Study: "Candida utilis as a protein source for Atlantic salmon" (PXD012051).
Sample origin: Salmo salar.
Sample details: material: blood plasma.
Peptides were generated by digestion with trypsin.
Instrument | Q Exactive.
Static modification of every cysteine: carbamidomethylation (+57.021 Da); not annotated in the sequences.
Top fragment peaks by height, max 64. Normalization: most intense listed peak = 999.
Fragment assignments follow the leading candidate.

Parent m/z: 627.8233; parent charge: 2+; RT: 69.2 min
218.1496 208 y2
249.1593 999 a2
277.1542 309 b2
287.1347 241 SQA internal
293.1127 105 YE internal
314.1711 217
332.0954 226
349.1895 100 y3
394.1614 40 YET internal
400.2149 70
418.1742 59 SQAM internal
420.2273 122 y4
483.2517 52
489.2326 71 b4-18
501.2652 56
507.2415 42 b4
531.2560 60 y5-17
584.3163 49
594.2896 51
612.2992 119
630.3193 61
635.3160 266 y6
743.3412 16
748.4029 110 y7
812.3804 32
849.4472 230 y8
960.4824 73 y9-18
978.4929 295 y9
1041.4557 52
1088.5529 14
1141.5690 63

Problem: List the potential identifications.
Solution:
  LYETISQAMKA (0.99)

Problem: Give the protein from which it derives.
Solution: Apolipoprotein A-I isoform X1 (LOC100136573, A0A1S3NQ06), residues 252 to 262 (shared; other genes: 1).

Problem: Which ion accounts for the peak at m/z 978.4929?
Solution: The peak at m/z 978.4929 belongs to y9, i.e. the last 9 residues (ETISQAMKA), charge 1+.